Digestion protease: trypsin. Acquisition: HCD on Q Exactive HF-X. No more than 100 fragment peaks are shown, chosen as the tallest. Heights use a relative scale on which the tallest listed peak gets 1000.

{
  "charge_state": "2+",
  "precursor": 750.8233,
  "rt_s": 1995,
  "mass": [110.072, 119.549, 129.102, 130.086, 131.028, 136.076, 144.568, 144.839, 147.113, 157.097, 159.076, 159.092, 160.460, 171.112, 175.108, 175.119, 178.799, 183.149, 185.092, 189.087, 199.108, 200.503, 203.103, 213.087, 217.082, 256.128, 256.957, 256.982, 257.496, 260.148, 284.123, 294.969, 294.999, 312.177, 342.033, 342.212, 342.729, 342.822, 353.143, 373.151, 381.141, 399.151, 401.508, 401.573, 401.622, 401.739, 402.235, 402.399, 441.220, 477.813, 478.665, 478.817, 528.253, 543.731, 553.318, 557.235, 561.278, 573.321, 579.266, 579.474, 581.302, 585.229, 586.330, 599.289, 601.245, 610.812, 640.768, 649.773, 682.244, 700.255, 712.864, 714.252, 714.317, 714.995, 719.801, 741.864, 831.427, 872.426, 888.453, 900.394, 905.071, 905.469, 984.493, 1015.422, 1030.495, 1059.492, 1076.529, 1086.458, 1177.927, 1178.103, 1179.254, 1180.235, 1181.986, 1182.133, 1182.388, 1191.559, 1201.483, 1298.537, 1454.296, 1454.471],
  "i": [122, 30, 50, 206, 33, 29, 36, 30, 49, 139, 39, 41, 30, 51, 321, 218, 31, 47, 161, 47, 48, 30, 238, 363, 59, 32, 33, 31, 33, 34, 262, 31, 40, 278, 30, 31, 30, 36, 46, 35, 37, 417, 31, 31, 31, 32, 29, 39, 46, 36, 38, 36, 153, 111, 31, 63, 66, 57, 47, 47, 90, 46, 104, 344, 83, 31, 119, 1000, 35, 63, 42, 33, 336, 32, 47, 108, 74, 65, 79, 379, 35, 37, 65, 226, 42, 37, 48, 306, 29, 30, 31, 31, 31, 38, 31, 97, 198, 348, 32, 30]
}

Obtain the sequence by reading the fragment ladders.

The precursor is at m/z 750.8233, its charge is 2+, and its neutral mass is 1499.632 Da.

y series, read from the C-terminus, beginning at water plus a proton (19.018):
y1 175.119: +156.101 = R
y2 312.177: +137.058 = H
y3 441.220: +129.043 = E
y4 528.253: +87.033 = S
y5 599.289: +71.036 = A
y6 714.317: +115.028 = D
y7 900.394: +186.077 = W
y8 1015.422: +115.028 = D
y9 1086.458: +71.036 = A
y10 1201.483: +115.025 = D
y11 1298.537: +97.054 = P
Remainder from the last y ion to MH+: 202.10 = tentatively T + T

From the N-terminus, the b series, with one proton (1.007) as its origin:
b2 203.103: +202.096 = a gap that could be A + M, or T + T
b ion 601.245: +398.142 = an open gap

Reading, N- to C-terminus: {202.096}PDADWDASEHR (unresolved stretches are given as masses).

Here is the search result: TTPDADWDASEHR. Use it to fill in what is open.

Gap 202.096 -> TT (202.095)
Calculated mass 1499.628 Da; observed 1499.632 Da.

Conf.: secure
Fragment annotation: immonium H at 110.072, internal-AS at 159.076, immonium W at 159.092, internal-TP-CO at 171.112, a2 at 175.108, y1 at 175.119, b2-H2O at 185.092, internal-SE-CO at 189.087, internal-TP at 199.108, b2 at 203.103, internal-PD at 213.087, internal-SE at 217.082, internal-PDA at 284.123, y2 at 312.177, internal-ADW at 373.151, internal-PDAD at 399.151, y3 at 441.220, y4 at 528.253, y9++ at 543.731, internal-PDADW at 585.229, y5 at 599.289, b6 at 601.245, y11-H2O++ at 640.768, y11++ at 649.773, internal-PDADWD at 700.255, y6 at 714.317, y7 at 900.394, y8 at 1015.422, y9 at 1086.458, y10 at 1201.483, y11 at 1298.537